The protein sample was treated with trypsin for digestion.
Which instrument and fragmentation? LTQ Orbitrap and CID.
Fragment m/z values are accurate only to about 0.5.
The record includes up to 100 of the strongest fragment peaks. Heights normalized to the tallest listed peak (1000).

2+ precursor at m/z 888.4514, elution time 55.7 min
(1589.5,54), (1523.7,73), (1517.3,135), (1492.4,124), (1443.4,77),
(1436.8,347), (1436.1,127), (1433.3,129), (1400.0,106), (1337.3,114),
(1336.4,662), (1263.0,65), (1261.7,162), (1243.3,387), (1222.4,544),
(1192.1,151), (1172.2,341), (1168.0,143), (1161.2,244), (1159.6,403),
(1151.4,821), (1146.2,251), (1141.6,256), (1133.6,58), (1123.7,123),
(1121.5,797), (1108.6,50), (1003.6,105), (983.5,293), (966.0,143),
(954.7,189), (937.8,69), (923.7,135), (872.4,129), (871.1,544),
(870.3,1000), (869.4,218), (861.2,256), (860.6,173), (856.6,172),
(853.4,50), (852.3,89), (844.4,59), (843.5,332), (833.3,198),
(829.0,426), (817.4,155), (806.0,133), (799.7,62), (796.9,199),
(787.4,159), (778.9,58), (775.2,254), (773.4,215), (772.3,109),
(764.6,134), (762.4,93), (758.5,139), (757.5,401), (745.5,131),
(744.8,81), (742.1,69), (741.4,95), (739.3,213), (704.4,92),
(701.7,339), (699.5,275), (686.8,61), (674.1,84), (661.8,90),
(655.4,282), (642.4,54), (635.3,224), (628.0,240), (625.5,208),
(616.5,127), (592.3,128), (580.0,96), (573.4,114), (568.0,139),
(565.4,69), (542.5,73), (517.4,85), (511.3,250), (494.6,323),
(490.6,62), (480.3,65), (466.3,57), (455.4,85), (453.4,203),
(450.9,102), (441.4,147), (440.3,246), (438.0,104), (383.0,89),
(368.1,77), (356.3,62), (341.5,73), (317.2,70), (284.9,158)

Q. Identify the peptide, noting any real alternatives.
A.
1) NILVGQGYFETLTSSF: 98%

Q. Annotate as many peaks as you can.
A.
ion	m/z
b4+	440.3
b5-NH3+	480.3
b6+	625.5
y6+	655.4
b10+	1121.5
y10-H2O+	1133.6
y10+	1151.4
b11+	1222.4
y12+	1336.4
y12+ iso1	1337.3
b13+	1436.8
b14+	1523.7

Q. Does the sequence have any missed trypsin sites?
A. None present.